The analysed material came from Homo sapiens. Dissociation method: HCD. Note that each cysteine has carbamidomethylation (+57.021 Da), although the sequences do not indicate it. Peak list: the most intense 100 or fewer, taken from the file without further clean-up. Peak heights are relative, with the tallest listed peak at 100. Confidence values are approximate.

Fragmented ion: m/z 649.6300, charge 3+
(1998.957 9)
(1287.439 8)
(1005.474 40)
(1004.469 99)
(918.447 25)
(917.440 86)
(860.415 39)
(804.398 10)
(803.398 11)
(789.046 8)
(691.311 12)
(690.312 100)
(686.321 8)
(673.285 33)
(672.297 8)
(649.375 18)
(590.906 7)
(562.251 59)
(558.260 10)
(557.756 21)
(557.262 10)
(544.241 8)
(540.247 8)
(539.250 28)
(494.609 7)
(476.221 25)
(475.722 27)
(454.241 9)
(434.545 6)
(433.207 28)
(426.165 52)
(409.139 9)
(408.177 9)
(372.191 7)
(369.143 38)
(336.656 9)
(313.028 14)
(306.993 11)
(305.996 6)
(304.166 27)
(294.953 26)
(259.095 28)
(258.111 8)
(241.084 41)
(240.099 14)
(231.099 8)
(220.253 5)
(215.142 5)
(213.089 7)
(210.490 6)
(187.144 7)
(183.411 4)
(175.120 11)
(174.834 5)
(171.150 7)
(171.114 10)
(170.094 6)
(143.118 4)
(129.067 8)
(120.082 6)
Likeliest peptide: EEQGLEEQSGGLQEEER [99%]
Elemental formula: C77H123N23O36
Calculated monoisotopic mass: 1945.8501 Da
Mass error: +9.3 ppm
Organism: Homo sapiens
Observed mass: 1945.868 Da
Order taken from the database: Q3-L5, E6-Q8
Fragment matches: 143.118: internal GL-CO, 171.114: internal GL, 175.120: y1, 231.099: a2, 240.099: internal EQ-H2O, 241.084: b2-H2O, 258.111: internal EQ, 259.095: b2, 304.166: y2, 336.656: y5-H2O^2+, 369.143: b3-H2O, 426.165: b4-H2O, 433.207: y3, 539.250: b5-H2O, 544.241: y4-H2O, 557.262: b5, 562.251: y4, 672.297: y5-H2O, 673.285: y5-NH3, 690.312: y5, 691.311: y5 isotope, 803.398: y6, 804.398: y6 isotope, 860.415: y7, 917.440: y8, 918.447: y8 isotope, 1004.469: y9, 1005.474: y9 isotope